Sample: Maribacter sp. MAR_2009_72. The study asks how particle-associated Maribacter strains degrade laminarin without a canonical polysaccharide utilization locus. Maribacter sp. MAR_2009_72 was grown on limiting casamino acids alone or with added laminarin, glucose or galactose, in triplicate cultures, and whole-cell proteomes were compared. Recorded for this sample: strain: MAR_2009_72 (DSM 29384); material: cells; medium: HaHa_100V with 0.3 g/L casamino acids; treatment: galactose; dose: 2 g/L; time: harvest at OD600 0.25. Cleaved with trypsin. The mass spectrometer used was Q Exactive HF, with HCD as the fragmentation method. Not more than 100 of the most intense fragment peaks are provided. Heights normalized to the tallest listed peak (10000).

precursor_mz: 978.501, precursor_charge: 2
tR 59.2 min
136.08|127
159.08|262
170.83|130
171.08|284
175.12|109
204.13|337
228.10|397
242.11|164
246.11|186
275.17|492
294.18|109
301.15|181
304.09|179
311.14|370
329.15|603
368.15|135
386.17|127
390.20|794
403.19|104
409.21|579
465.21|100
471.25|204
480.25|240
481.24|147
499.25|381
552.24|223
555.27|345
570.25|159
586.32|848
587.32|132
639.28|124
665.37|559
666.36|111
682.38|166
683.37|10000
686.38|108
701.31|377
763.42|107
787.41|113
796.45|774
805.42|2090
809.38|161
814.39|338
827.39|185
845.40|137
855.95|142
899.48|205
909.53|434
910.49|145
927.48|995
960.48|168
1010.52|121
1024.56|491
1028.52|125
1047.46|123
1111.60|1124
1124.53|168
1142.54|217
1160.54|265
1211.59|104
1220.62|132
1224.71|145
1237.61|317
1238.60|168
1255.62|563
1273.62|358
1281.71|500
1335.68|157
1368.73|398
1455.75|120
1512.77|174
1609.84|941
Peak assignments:
- 204.13: y2+
- 275.17: y3+
- 390.20: y4+
- 586.32: y6+
- 683.37: y7+
- 796.45: y8+
- 1024.56: y10+
- 1111.60: y11+
- 1281.71: y13+
- 1368.73: y14+
- 1455.75: y15+
- 1609.84: y17+
- 805.42: y17++
- 855.95: y18++
- 159.08: b2+
- 246.11: b3+
- 845.40: b10+
- 1047.46: b12+
- 1160.54: b13+
- 1273.62: b14+
- 228.10: b3-H2O+
- 329.15: b4-H2O+
- 570.25: b7-H2O+
- 827.39: b10-H2O+
- 1142.54: b13-H2O+
- 1255.62: b14-H2O+
- 242.11: internal PGS
- 294.18: internal PPV
- 386.17: internal PGSSG
- 409.21: internal PPVN[Deamidated]
- 480.25: internal PPVN[Deamidated]A
- 499.25: internal PGSSGI
Suggested sequence: TGSTPGSSGISDLLPPVN[Deamidated]AGK
P(correct): 99%
Mods: deamidation on N18 | Formula: C83H138N22O32 | Calculated mass: 1954.9848 Da | Matched intensity: 74% | Cleavages seen: 15 of 20 | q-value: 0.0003 | Precursor neutral mass: 1954.987 Da | Residues whose order the peaks leave open: T1-G2, P5-G6, G9-I10, P16-V17, G20-K21